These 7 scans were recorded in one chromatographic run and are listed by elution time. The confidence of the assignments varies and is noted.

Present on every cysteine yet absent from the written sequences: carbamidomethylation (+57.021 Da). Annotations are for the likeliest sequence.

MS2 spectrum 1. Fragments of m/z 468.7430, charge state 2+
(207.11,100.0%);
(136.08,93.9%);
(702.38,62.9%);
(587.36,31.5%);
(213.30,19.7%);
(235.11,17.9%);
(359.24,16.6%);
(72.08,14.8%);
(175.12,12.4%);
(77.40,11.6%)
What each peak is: 175.12 -> y1, 359.24 -> y3, 587.36 -> y5, 702.38 -> y6, 235.11 -> b2, 207.11 -> a2, 136.08 -> immonium Y
Peptide call: AYDLDLAR
Assignment confidence: 99%
Not ruled out: n/a
Neutral mass: 935.471 Da

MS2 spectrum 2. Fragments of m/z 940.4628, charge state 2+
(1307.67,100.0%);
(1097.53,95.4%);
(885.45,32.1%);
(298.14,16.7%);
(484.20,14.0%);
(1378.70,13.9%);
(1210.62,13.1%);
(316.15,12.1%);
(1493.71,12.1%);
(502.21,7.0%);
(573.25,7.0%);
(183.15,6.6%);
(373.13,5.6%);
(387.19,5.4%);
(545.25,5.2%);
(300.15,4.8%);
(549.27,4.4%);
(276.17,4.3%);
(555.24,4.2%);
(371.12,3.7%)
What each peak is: 276.17 -> y2, 885.45 -> y9, 1097.53 -> y11, 549.27 -> y11++, 1210.62 -> y12, 1307.67 -> y13, 1378.70 -> y14, 1493.71 -> y15, 316.15 -> b3, 387.19 -> b4, 502.21 -> b5, 573.25 -> b6, 298.14 -> b3-H2O, 484.20 -> b5-H2O, 555.24 -> b6-H2O, 545.25 -> a6, 300.15 -> int. LAD
Peptide call: DSLADAPLPDGSTGIGHTR
Assignment confidence: 90%
Not ruled out: n/a
From protein: Glutamine--fructose-6-phosphate transaminase (Isomerizing) (glmS, A0ACD4B807); Neutral mass: 1878.911 Da

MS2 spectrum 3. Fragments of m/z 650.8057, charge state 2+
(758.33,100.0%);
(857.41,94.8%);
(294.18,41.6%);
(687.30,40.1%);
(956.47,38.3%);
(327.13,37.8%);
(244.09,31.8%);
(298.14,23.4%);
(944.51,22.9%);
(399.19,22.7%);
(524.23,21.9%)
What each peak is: 294.18 -> y2, 524.23 -> y4, 687.30 -> y5, 758.33 -> y6, 857.41 -> y7, 956.47 -> y8, 244.09 -> b3, 327.13 -> b4-H2O
Peptide call: AGDTVVAYDDFK
Assignment confidence: 99%
Not ruled out: n/a
Neutral mass: 1299.597 Da

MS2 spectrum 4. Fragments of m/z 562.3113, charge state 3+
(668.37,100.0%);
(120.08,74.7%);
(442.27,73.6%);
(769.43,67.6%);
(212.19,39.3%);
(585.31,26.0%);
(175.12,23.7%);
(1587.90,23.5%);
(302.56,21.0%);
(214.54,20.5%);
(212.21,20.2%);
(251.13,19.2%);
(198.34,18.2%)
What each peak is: 175.12 -> y1, 442.27 -> y4, 668.37 -> y6, 585.31 -> b5, 769.43 -> b7, 120.08 -> immonium F
Peptide call: SRIPMIAFTPEPGIR
Assignment confidence: 90%
Not ruled out: n/a
Neutral mass: 1683.912 Da

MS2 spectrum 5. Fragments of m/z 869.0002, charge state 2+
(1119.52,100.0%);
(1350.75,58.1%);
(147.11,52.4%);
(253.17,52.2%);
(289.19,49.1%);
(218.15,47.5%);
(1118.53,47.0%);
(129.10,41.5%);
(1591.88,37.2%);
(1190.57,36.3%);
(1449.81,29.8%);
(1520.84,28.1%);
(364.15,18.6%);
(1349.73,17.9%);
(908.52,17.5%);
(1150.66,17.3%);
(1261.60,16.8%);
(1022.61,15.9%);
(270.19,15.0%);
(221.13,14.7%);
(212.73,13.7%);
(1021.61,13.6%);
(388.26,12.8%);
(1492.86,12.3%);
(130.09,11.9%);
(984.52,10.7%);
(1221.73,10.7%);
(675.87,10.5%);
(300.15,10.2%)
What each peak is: 147.11 -> y1, 218.15 -> y2, 289.19 -> y3, 388.26 -> y4, 270.19 -> b2, 908.52 -> b8, 1021.61 -> b9, 1349.73 -> b12, 129.10 -> y1-H2O, 130.09 -> y1-NH3, 253.17 -> b2-NH3, 300.15 -> int. LGE, 1022.61 -> b9 isotope
Peptide call: LRPELLGEIQAEVAAK
Assignment confidence: 90%
Not ruled out: n/a
Neutral mass: 1735.986 Da

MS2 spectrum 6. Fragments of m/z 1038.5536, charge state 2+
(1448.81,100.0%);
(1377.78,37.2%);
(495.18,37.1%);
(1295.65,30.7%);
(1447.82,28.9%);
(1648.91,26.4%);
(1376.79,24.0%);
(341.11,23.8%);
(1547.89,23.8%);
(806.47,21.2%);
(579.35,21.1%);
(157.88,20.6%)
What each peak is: 579.35 -> y5, 806.47 -> y7, 1376.79 -> y13, 1447.82 -> y14, 341.11 -> b4-NH3, 1377.78 -> y13 isotope
Peptide call: QGDGATVASGDLVVVQYLGVK
Assignment confidence: 60%
Not ruled out: n/a
Neutral mass: 2075.093 Da

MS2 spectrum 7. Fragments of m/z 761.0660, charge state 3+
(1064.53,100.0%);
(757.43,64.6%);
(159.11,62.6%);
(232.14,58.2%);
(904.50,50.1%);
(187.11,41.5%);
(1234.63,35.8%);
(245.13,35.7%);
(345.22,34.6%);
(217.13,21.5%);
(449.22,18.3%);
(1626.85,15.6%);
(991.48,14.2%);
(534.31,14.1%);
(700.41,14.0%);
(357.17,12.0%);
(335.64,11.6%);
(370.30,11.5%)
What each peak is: 232.14 -> y2, 345.22 -> y3, 700.41 -> y6, 757.43 -> y7, 904.50 -> y8, 1064.53 -> y9, 1234.63 -> y11, 187.11 -> b2, 159.11 -> a2, 217.13 -> int. PF-CO, 245.13 -> int. PF, 357.17 -> int. LDAG, 449.22 -> int. PFFG
Peptide call: SVLDAGLPFFGICFGNQLLGR
Assignment confidence: 90%
Not ruled out: n/a
From protein: Carbamoyl phosphate synthase small chain (carA, A0A4Y4B5E5); Neutral mass: 2280.176 Da

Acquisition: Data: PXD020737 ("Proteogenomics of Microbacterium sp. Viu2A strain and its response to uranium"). Organism: Microbacterium sp. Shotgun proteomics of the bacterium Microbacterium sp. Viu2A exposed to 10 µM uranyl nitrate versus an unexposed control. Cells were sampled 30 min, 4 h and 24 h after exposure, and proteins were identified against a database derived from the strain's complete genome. Experimental condition: strain: Viu2A. Peptides were produced with trypsin as the protease. Acquisition instrument: Q Exactive HF.